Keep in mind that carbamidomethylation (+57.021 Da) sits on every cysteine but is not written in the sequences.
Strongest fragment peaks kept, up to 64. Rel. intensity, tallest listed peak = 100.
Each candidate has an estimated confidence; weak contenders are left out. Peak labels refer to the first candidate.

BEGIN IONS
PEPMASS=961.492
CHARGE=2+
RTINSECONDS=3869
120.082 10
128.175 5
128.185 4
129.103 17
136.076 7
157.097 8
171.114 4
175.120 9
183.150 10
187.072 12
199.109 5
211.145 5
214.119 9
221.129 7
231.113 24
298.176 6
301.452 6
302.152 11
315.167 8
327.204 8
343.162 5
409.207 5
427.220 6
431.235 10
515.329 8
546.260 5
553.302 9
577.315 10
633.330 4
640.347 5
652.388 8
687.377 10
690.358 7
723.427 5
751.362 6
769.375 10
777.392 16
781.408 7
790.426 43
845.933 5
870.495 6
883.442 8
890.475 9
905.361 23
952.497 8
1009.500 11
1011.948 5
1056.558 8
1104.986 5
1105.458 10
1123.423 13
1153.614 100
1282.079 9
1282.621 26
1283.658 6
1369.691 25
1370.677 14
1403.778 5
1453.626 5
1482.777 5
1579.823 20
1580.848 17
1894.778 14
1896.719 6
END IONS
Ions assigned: y11 1153.614, y15^2+ 790.426, y13 1369.691, y15 1579.823, a2 129.103, internal GE 187.072, Imm-F 120.082, internal PL-28 183.150, b8 769.375, y11^2+ 577.315, b3 214.119, y1 175.120, b6 553.302, b2 157.097, prec-18^2+ 952.497, y5 515.329, y17^2+ 883.442, y6 652.388, a4 315.167, y10 1056.558, y15-18^2+ 781.408, internal EPLS 427.220, b8-18 751.362, y8 870.495, internal PLS 298.176, internal PL 211.145, b4 343.162, y14 1482.777, y7 723.427, y16-18^2+ 845.933, internal GL 171.114
Ranked matches:
* GVGEPLSEPGEFAHGLVAR: 99%
Modified residues: none
Chemical formula: C85H132N24O27
Calculated mass: 1920.9694 Da
Share of listed intensity explained: 56%
Backbone bonds with an ion: 12 of 18

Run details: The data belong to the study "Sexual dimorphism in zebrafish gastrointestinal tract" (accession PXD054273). Organism of origin: Danio rerio. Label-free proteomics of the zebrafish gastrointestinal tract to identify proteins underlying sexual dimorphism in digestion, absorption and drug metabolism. The sample: material: gastrointestinal tract. Digestion was done with trypsin. Fragment spectra were generated by HCD and measured on Q Exactive HF.